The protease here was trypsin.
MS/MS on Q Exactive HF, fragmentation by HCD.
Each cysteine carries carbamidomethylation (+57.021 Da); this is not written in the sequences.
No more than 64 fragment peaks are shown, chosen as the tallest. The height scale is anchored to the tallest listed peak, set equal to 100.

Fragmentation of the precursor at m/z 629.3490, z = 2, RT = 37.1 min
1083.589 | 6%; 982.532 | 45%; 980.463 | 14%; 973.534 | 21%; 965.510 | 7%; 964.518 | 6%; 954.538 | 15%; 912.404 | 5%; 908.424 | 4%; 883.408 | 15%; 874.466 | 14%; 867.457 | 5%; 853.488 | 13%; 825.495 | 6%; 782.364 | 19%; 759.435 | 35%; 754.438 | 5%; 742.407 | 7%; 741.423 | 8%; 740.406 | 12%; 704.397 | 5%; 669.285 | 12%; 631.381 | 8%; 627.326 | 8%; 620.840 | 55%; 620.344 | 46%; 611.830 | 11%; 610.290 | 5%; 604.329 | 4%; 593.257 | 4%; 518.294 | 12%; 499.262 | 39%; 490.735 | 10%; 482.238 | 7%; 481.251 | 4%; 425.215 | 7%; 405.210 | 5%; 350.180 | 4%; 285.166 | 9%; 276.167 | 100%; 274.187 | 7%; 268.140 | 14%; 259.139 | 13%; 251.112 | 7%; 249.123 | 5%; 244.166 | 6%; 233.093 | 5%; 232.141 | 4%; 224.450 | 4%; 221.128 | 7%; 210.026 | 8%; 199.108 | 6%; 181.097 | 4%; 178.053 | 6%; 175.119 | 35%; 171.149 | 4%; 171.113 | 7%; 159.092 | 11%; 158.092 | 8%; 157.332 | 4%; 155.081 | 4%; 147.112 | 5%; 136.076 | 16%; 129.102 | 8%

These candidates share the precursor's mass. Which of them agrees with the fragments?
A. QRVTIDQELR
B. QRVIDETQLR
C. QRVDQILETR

The answer is QRVDQILETR, option C.

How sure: near certain, 99%
Ions assigned:
276.167 → y2
620.840 → parent-NH3(2+)
620.344 → parent-H2O(2+)
982.532 → b8
499.262 → b4
175.119 → y1
759.435 → y6
973.534 → y8
954.538 → a8
874.466 → y7
268.140 → b2-NH3
259.139 → y2-NH3
853.488 → b7
740.406 → b6
518.294 → y4
285.166 → b2
627.326 → b5
158.092 → y1-NH3
631.381 → y5
741.423 → y6-H2O
965.510 → b8-NH3
742.407 → y6-NH3
482.238 → b4-NH3
964.518 → b8-H2O
825.495 → a7
1083.589 → b9
610.290 → b5-NH3
405.210 → y3
481.251 → b4-H2O